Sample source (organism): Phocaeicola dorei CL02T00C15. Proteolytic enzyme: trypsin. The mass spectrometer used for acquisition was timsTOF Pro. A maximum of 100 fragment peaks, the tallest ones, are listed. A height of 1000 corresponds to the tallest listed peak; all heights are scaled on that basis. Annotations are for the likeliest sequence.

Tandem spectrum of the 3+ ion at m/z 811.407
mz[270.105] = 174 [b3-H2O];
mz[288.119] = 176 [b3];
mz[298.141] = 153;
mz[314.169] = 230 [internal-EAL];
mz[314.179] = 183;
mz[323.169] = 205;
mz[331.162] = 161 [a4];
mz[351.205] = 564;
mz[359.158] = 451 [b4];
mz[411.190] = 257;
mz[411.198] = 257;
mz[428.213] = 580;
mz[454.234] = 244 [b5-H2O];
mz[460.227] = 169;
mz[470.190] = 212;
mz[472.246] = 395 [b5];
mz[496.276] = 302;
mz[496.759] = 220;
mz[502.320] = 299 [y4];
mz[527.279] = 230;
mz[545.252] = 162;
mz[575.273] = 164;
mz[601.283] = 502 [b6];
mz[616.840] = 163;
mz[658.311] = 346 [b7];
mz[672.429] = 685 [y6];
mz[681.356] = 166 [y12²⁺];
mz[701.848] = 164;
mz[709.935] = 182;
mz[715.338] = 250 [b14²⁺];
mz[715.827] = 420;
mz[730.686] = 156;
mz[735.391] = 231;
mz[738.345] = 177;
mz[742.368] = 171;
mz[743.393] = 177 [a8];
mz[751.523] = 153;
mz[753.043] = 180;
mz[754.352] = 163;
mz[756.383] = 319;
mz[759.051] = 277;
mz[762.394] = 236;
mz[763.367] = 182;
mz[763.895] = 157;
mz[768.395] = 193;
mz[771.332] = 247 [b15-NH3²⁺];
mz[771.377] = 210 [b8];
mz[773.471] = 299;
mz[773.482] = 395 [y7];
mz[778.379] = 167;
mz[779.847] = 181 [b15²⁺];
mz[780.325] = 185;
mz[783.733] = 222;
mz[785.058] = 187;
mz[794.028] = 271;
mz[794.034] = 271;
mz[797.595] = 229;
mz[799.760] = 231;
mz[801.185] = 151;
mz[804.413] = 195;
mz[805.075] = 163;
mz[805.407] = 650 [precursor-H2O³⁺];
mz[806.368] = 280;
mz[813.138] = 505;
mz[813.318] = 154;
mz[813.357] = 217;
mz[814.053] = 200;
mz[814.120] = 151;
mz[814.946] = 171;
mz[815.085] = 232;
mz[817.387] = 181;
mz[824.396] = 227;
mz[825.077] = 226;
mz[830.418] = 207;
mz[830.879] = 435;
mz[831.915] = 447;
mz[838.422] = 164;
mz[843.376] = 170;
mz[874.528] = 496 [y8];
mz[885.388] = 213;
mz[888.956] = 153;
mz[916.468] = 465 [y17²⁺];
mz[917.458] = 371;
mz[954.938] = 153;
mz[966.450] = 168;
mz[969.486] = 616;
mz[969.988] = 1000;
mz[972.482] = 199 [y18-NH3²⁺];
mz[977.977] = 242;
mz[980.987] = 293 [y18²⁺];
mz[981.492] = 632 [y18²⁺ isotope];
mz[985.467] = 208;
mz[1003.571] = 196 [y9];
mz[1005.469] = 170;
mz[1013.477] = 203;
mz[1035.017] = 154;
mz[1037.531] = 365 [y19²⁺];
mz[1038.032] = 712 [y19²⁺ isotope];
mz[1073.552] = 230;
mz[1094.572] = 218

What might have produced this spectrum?
ASEALEGLKGDNEDETTGIEIIK
Reliability: near certain
Other contenders: nothing close